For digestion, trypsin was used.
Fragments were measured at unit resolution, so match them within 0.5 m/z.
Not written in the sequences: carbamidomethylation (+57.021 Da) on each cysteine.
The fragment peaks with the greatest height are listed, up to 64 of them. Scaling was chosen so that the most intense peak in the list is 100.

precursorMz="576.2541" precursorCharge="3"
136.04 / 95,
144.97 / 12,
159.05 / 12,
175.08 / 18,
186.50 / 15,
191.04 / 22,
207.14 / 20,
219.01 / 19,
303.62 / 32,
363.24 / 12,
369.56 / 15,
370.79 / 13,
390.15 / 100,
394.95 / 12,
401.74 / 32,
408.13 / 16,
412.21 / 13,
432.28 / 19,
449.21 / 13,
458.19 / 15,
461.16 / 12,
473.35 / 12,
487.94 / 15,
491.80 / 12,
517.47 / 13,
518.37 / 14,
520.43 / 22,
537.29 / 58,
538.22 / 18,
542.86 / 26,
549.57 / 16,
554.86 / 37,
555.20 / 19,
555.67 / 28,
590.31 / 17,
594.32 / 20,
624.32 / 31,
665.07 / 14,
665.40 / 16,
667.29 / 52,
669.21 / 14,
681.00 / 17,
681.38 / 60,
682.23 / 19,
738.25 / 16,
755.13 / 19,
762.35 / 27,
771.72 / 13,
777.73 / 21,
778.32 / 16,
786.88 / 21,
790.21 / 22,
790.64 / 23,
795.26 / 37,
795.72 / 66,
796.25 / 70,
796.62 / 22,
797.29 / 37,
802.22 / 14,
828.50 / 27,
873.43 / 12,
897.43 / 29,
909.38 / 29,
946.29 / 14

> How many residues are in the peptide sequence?
14 residues.

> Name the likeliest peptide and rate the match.
1) M[Oxidation]AYREYTDGSFTNR [firm]

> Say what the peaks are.
Imm-Y (136.04) | y1 (175.08) | b2 (219.01) | y3 (390.15) | y4 (537.29) | y5 (624.32) | b5 (667.29) | b11²⁺ (669.21) | y6 (681.38) | y6 iso1 (682.23) | y12²⁺ (755.13) | y13²⁺ (790.64) | y7 (796.25) | y8 (897.43)

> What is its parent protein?
Ceruloplasmin (Cp, Q61147), residues 422 to 435.

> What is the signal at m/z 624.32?
What appears at m/z 624.32 is y5, namely the last 5 residues (SFTNR), charge 1+.

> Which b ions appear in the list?
b2, b5 and b11.

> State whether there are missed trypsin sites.
1 found, after R4.